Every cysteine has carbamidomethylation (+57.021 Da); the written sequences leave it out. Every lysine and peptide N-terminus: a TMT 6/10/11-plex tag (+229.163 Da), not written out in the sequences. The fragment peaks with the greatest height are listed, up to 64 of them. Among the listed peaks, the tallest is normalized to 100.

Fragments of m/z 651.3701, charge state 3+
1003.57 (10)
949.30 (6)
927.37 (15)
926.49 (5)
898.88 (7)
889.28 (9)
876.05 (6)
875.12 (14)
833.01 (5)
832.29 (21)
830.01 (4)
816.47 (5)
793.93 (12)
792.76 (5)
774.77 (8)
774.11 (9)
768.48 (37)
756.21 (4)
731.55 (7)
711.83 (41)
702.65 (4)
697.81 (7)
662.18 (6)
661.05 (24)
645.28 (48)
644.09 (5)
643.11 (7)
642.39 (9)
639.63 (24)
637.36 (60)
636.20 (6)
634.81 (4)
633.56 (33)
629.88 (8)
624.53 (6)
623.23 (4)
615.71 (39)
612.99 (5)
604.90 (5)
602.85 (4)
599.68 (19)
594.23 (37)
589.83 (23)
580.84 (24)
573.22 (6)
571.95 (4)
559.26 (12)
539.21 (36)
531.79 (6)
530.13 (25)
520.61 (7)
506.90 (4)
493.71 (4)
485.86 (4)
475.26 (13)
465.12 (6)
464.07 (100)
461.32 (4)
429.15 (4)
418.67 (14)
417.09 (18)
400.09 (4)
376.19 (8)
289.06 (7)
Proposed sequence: HLLDQIQTLMLQNR (prob. 0.99)
Modified residues: only the fixed ones | Chemical formula: C82[13C]4H147N24[15N]O24S | Precursor error: +0.4 ppm | Cleavages seen: 10 of 13 | Measured neutral mass: 1951.088 Da
Peak assignments:
1003.57 (10) y8
949.30 (6) b6
927.37 (15) unknown
926.49 (5) unknown
898.88 (7) unknown
889.28 (9) b13++
876.05 (6) y7 isotope
875.12 (14) y7
833.01 (5) unknown
832.29 (21) b12++
830.01 (4) unknown
816.47 (5) unknown
793.93 (12) y13++
792.76 (5) unknown
774.77 (8) unknown
774.11 (9) y6
768.48 (37) b11++
756.21 (4) unknown
731.55 (7) unknown
711.83 (41) b10++
702.65 (4) unknown
697.81 (7) unknown
662.18 (6) y5 isotope
661.05 (24) y5
645.28 (48) precursor-H2O+++
644.09 (5) unknown
643.11 (7) unknown
642.39 (9) unknown
639.63 (24) unknown
637.36 (60) b9-H2O++
636.20 (6) unknown
634.81 (4) unknown
633.56 (33) unknown
629.88 (8) unknown
624.53 (6) unknown
623.23 (4) unknown
615.71 (39) unknown
612.99 (5) unknown
604.90 (5) unknown
602.85 (4) unknown
599.68 (19) unknown
594.23 (37) unknown
589.83 (23) b8++
580.84 (24) b8-H2O++
573.22 (6) unknown
571.95 (4) unknown
559.26 (12) y9++
539.21 (36) b7++
531.79 (6) unknown
530.13 (25) y4
520.61 (7) unknown
506.90 (4) unknown
493.71 (4) unknown
485.86 (4) unknown
475.26 (13) b6++
465.12 (6) unknown
464.07 (100) unknown
461.32 (4) unknown
429.15 (4) unknown
418.67 (14) b5++
417.09 (18) y3
400.09 (4) y3-NH3
376.19 (8) unknown
289.06 (7) y2

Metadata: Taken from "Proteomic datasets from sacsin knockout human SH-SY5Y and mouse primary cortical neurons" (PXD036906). This sample is of Mus musculus origin. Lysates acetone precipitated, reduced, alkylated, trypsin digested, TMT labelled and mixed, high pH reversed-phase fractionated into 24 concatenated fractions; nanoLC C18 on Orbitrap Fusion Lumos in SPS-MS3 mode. The peptides result from digestion with trypsin. The fragmentation method was CID. Expect fragment mass errors of up to 0.5 m/z.